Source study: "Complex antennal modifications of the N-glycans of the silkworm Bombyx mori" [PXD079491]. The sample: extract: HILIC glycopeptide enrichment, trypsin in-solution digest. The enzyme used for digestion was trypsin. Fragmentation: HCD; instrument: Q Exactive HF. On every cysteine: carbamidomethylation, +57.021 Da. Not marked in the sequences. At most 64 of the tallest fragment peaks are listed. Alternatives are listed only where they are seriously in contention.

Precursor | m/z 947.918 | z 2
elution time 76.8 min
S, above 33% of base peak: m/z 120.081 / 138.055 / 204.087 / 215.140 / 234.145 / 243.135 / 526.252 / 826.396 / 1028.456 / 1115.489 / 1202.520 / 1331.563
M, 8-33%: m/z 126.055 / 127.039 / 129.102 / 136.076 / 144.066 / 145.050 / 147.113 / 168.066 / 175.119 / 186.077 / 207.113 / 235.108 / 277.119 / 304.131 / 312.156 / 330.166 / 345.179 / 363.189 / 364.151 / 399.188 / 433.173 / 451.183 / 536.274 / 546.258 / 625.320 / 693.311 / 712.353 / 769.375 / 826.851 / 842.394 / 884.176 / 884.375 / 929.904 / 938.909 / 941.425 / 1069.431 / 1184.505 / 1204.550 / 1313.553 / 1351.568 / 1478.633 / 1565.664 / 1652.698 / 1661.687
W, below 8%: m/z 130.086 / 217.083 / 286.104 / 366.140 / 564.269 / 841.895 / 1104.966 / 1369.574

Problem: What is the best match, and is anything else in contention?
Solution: LESSFESSSN(deam)GGSVYESK
Confidence in the match: 0.99

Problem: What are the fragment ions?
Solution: y12 at 1202.520, y4 at 526.252, b2 at 243.135, y11 at 1115.489, y8 at 826.396, y13 at 1331.563, y2 at 234.145, y10 at 1028.456, a2 at 215.140, Imm-F at 120.081, prec-H2O^2 at 938.909, y9 at 941.425, y14 at 1478.633, y16 at 1652.698, y3 at 363.189, Imm-Y at 136.076, y1-H2O at 129.102, y16^2 at 826.851, y3-H2O at 345.179, int(FE) at 277.119, b3 at 330.166, y1 at 147.113, b6 at 693.311, y15 at 1565.664, y13-H2O at 1313.553, y5 at 625.320, int(ESSF) at 451.183, b4-H2O at 399.188, y7 at 769.375, y6 at 712.353, b5-H2O at 546.258, a5 at 536.274, int(SF-CO) at 207.113, b16 at 1661.687, b10 at 1069.431, int(SFE) at 364.151, y12-H2O at 1184.505, b14-H2O at 1351.568, int(SF) at 235.108, b3-H2O at 312.156, b14 at 1369.574, y1-NH3 at 130.086, int(ES) at 217.083, b5 at 564.269

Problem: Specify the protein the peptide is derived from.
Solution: Hemolin (A0A8R2QR85), residues 2618 to 2635; number of other genes with the same peptide: 10.

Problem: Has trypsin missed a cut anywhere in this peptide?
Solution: None present.

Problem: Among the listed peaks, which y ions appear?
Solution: y1, y2, y3, y4, y5, y6, y7, y8, y9, y10, y11, y12, y13, y14, y15 and y16.